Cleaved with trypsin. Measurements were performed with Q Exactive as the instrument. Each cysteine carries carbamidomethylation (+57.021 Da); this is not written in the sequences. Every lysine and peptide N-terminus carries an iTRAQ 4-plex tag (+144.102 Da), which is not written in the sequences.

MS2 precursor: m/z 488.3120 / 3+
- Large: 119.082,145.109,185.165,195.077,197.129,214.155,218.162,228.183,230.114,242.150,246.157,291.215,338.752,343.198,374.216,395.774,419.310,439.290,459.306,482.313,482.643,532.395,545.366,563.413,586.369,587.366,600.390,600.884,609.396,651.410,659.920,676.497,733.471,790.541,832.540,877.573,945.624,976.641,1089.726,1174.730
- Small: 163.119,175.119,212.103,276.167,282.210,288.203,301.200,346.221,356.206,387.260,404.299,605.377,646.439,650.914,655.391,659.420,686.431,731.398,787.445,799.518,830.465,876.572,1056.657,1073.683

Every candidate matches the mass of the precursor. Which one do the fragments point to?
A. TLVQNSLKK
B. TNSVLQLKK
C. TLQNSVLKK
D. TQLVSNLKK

D
Tally of matched b and y ions: 11 for A, 8 for B, 9 for C and 17 for D.

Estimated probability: 0.90
Peak annotations: 291.215 [y1], 563.413 [y2], 282.210 [y2++], 676.497 [y3], 338.752 [y3++], 790.541 [y4], 395.774 [y4++], 877.573 [y5], 439.290 [y5++], 976.641 [y6], 1089.726 [y7], 545.366 [y7++], 609.396 [y8++], 246.157 [b1], 374.216 [b2], 586.369 [b4], 787.445 [b6], 387.260 [y4-NH3++], 600.390 [y8-H2O++], 600.884 [y8-NH3++], 356.206 [b2-H2O], 655.391 [b5-H2O], 218.162 [a1], 346.221 [a2], 459.306 [a3], 482.313 [prec-H2O+++], 482.643 [prec-NH3+++], 214.155 [int(QL-CO)], 242.150 [int(QL)], 587.366 [int(SNLK)], 145.109 [intact tag]